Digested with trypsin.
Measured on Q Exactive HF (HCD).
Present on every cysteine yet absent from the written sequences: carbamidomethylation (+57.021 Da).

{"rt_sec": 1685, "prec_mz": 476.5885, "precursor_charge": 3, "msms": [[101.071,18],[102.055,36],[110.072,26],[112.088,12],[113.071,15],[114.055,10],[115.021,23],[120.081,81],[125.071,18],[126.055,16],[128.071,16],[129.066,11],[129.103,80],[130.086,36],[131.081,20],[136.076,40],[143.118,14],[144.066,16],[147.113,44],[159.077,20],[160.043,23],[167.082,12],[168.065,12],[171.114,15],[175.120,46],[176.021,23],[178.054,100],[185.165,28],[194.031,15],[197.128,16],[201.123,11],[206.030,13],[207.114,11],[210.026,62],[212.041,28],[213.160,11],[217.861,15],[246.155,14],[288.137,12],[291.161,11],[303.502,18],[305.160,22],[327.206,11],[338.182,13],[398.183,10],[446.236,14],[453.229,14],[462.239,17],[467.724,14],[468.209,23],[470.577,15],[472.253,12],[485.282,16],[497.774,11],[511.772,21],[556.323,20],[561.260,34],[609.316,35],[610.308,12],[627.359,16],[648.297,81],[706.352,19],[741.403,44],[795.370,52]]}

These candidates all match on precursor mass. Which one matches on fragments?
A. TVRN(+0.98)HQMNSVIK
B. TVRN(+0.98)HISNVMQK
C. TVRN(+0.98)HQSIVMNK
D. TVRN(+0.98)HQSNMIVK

B; TVRN(+0.98)HISNVMQK. Per candidate, the matched b and y ions number 5 for A, 8 for B, 6 for C and 5 for D.

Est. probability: 98%
Annotated peaks:
y1-H2O 129.103
y1 147.113
y1-NH3 130.086
b5 609.316
imm. H 110.072
b5 2+ 305.160
b9 2+ 511.772
y6 706.352
imm. Q 101.071
b8 2+ 462.239
precursor-H2O 3+ 470.577
b8-H2O 2+ 453.229
imm. R-NH3 112.088
b4 472.253
b2 201.123